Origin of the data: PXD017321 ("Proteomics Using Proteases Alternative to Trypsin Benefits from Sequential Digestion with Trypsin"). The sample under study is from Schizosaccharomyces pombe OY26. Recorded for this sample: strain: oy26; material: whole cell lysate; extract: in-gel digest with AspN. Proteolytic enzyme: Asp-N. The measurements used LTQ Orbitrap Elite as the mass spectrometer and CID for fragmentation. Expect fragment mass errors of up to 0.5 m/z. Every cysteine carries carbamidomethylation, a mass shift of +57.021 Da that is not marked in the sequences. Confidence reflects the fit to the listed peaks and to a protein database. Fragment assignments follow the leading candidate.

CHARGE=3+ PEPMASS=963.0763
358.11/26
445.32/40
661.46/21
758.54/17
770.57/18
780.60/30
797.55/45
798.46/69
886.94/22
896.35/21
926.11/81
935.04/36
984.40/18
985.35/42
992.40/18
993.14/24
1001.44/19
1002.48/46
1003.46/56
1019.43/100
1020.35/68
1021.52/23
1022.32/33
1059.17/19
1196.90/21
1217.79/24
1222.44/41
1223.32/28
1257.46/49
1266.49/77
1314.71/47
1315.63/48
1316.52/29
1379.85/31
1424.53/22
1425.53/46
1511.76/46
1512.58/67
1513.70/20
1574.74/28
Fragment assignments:
y3 +PEL	358.11
y4 +S	445.32
y6 +SE	661.46
y12	1379.85
b6	758.54
b8 +FN	1019.43
b11 +PPT	1314.71
b14++ +PPS	798.46
b17++ +EED	985.35
b21++	1222.44
b8-H2O	1001.44
b8-NH3	1002.48
b8 isotope	1020.35
b11 isotope	1315.63
Match: DSFFNFFNPPTPPSEEDEESESPEL (90%)
PTMs: none
Molecular formula: C129H175N27O49
Precursor error: +1.3 ppm
Bonds covered: 9 of 24
Measured neutral mass: 2886.207 Da
Residues whose order the peaks leave open: D1-F6, F7-N8, P9-T11, E15-D17, S20-E21, P23-L25